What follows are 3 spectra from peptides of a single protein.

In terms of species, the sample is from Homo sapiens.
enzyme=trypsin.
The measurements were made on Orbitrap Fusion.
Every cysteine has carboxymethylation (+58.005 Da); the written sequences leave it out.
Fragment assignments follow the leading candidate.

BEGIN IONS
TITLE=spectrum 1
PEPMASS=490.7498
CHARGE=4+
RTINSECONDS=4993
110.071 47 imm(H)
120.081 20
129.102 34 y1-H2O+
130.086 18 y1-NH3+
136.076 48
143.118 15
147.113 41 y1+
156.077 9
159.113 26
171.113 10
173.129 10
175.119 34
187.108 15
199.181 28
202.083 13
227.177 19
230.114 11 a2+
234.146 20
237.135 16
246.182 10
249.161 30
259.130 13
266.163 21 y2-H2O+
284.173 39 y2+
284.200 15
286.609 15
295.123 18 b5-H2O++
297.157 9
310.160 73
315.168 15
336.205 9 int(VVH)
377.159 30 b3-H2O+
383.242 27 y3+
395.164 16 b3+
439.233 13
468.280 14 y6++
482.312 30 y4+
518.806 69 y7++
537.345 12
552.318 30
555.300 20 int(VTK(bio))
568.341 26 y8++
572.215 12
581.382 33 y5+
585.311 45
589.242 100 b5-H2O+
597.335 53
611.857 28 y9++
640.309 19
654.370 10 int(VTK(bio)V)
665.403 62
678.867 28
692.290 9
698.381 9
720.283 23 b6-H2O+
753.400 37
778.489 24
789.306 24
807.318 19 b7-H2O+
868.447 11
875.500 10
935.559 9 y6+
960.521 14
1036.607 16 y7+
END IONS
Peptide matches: {"EQHPDMSVTK(bio)VVVHK": "strong"}

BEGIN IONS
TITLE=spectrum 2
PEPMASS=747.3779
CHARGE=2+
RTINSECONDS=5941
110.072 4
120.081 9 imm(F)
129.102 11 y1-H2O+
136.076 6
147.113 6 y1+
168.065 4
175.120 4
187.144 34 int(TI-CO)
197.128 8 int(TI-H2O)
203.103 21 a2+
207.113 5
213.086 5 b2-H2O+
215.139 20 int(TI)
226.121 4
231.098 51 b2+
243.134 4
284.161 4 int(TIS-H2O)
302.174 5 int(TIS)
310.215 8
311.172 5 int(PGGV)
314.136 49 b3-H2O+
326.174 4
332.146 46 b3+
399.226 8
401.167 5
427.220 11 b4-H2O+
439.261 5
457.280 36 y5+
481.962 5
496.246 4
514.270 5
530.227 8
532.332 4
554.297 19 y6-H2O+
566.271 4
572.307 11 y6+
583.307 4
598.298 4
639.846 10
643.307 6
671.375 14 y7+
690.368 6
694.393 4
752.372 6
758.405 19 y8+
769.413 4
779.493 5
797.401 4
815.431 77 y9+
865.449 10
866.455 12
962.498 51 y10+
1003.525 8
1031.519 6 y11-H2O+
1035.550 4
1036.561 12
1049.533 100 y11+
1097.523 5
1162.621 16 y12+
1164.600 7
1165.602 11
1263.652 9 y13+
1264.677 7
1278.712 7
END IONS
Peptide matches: {"TETISFGSVS(fo)PGGVK": "strong"}

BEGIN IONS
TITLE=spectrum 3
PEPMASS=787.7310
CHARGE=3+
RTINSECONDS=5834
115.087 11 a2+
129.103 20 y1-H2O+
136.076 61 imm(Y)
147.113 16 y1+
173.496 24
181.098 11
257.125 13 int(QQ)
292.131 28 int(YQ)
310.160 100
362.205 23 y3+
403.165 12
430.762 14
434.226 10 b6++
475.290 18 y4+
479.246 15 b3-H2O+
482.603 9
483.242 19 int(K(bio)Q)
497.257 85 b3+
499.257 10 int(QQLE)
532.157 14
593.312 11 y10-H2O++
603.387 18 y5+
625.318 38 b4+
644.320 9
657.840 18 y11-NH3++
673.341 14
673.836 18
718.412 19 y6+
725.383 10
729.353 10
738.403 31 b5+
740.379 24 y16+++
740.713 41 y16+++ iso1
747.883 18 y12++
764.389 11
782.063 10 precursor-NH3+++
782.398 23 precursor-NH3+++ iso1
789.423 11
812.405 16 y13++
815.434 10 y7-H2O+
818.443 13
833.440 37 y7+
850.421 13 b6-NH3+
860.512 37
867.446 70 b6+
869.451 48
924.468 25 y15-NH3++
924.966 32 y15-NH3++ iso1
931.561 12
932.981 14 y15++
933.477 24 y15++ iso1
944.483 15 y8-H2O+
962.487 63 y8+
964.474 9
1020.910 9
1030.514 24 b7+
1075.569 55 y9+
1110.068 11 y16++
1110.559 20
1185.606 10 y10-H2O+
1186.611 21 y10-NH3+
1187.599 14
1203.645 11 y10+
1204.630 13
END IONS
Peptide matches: {"AAK(bio)QLEYQQLEDDKLSQK": "strong"}

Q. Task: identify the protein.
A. Band 4.1-like protein 3 (EPB41L3, Q9Y2J2).

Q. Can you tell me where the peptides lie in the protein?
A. AAKQLEYQQLEDDKLSQK (73-90), TETISFGSVSPGGVK (953-967), EQHPDMSVTKVVVHK (1062-1076).

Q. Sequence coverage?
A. Sequence coverage: 48/1087 residues, 4%.